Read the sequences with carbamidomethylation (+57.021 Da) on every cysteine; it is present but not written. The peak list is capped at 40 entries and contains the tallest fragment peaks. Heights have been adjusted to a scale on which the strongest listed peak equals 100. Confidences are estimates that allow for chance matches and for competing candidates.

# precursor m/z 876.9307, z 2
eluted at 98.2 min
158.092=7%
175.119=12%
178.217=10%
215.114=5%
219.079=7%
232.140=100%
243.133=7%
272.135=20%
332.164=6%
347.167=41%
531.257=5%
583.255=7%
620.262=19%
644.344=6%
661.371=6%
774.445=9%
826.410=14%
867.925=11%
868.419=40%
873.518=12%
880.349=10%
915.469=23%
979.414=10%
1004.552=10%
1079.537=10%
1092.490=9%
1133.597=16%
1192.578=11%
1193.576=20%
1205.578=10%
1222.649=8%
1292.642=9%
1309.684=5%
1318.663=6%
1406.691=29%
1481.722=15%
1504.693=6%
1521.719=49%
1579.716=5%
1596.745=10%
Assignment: RDYLLLVMEGTDDGR
Estimated probability: 0.99
Lower-ranked matches: n/a
Modifications: none; Chemical formula: C74H121N21O26S; Theoretical neutral mass: 1751.8512 Da; Precursor mass error: -2.5 ppm; Backbone bonds with an ion: 12 of 14; Source protein: Adipocyte plasma membrane-associated protein (APMAP, Q9HDC9); Taxon: Homo sapiens; Precursor neutral mass: 1751.847 Da; Stretches of unproven order: G10-D12
Ions assigned: 158.092 y1-NH3+ | 175.119 y1+ | 215.114 y2-NH3+ | 232.140 y2+ | 272.135 b2+ | 347.167 y3+ | 531.257 b4-NH3+ | 620.262 y6+ | 644.344 b5-NH3+ | 661.371 b5+ | 774.445 b6+ | 867.925 precursor-H2O++ | 868.419 precursor-NH3++ | 873.518 b7+ | 880.349 y8+ | 979.414 y9+ | 1004.552 b8+ | 1092.490 y10+ | 1133.597 b9+ | 1205.578 y11+ | 1318.663 y12+ | 1406.691 b12+ | 1481.722 y13+ | 1504.693 b13-NH3+ | 1521.719 b13+ | 1579.716 y14-NH3+ | 1596.745 y14+

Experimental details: Species of origin: Homo sapiens. Digestion was done with trypsin. Data were collected on Orbitrap Fusion Lumos.